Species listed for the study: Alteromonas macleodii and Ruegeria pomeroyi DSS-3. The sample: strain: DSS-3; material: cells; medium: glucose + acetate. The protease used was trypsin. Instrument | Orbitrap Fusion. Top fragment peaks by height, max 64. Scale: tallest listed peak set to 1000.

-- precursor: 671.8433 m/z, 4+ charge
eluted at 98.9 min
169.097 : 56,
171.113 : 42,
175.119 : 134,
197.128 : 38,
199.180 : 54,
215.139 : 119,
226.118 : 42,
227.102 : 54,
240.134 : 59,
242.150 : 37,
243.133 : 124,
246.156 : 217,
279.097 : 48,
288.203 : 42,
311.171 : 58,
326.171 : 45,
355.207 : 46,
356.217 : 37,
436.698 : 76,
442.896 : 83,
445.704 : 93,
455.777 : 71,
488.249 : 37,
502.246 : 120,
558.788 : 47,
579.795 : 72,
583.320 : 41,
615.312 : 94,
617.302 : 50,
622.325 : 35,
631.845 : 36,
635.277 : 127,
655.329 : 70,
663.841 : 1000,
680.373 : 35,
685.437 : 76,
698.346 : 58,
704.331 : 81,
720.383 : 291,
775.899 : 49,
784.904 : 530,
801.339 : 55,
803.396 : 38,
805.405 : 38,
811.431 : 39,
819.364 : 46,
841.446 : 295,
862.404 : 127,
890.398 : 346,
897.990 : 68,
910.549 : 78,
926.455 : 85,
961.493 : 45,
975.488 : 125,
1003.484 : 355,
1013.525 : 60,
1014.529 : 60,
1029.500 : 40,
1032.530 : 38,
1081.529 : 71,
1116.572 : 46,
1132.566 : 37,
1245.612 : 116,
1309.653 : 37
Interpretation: YREGEPSALIELPAAAVEREQEAR
Conf.: 0.90
Mods: none
Calculated monoisotopic mass: 2683.3566 Da
Precursor error: -4.6 ppm
Bond coverage: 11 of 23
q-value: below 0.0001
Species: Ruegeria pomeroyi
Neutral mass: 2683.344 Da
Stretches of unproven order: Y1-E5, P6-S7, A15-E22
What each peak is:
mz,ion
175.119,y1
246.156,y2
579.795,y10^2
615.312,y11^2
663.841,y12^2
442.896,y12^3
720.383,y13^2
784.904,y14^2
841.446,y15^2
897.990,y16^2
635.277,b5
819.364,b7
890.398,b8
445.704,b8^2
1003.484,b9
502.246,b9^2
1116.572,b10
558.788,b10^2
1245.612,b11
1309.653,y12-17
655.329,y12-17^2
775.899,y14-18^2
436.698,b8-18^2
862.404,a8
975.488,a9
169.097,int PA
171.113,int AV
215.139,int IE-28
227.102,int EP
240.134,int PAA
242.150,int AAV
243.133,int IE
311.171,int PAAA
356.217,int LIE